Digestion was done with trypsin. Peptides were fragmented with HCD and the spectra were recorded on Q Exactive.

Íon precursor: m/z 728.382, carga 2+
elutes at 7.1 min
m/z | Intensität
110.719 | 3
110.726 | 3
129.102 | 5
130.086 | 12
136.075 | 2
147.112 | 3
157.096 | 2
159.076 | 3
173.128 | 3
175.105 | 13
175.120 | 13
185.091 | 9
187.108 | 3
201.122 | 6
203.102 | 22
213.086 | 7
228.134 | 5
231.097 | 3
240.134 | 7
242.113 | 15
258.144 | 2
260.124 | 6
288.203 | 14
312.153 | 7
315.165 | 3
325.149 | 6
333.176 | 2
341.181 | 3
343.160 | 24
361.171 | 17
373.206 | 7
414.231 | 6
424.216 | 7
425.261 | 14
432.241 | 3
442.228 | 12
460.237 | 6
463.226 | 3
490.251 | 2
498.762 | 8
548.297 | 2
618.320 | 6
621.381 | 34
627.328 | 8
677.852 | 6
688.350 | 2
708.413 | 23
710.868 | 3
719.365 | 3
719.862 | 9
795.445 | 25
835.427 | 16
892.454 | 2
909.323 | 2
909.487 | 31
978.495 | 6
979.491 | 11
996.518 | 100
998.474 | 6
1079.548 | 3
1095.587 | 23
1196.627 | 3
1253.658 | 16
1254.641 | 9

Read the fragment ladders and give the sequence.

Precursor neutral mass is 1454.749 Da (m/z 728.382, charge state 2+).

Starting from water plus a proton (19.018), the y series reads from the C-terminus:
y1 175.120: +156.102 = R
y2 288.203: +113.083 = L/I
y3 425.261: +137.058 = H
y5 621.381: +196.120 = possibly P + V
y6 708.413: +87.032 = S
y7 795.445: +87.032 = S
y8 909.487: +114.042 = N
y9 996.518: +87.031 = S
y10 1095.587: +99.069 = V
y11 1196.627: +101.040 = T
y12 1253.658: +57.031 = G
Final y -> MH+: 202.10 = tentatively T + T

Series: b; read from: N-terminus; start: a proton (1.007):
b2 203.102: +202.095 = possibly A + M, or T + T
b3 260.124: +57.022 = G
b4 361.171: +101.047 = T
b5 460.237: +99.066 = V

From these steps alone: <gap 202.095>GTVSNSS<gap 196.120>HLR. Each L may be isoleucine.

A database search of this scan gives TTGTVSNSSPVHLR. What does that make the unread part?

202.095 = TT (calculated 202.095)
196.120 = PV (calculated 196.121)
The peptide's calculated mass is 1454.748 Da.

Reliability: 99%
Identified fragments: {"159.076": "TG internal", "173.128": "TV-CO internal", "175.105": "a2", "175.120": "y1", "185.091": "b2-H2O", "187.108": "VS internal", "201.122": "TV internal", "203.102": "b2", "240.134": "GTV-H2O internal", "242.113": "b3-H2O", "258.144": "GTV internal", "260.124": "b3", "288.203": "y2", "333.176": "a4", "343.160": "b4-H2O", "361.171": "b4", "425.261": "y3", "432.241": "a5", "442.228": "b5-H2O", "460.237": "b5", "490.251": "y9-NH3++", "498.762": "y9++", "548.297": "y10++", "621.381": "y5", "627.328": "y12++", "677.852": "y13++", "708.413": "y6", "719.862": "precursor-NH3++", "795.445": "y7", "892.454": "y8-NH3", "909.487": "y8", "979.491": "y9-NH3", "996.518": "y9", "1095.587": "y10", "1196.627": "y11", "1253.658": "y12"}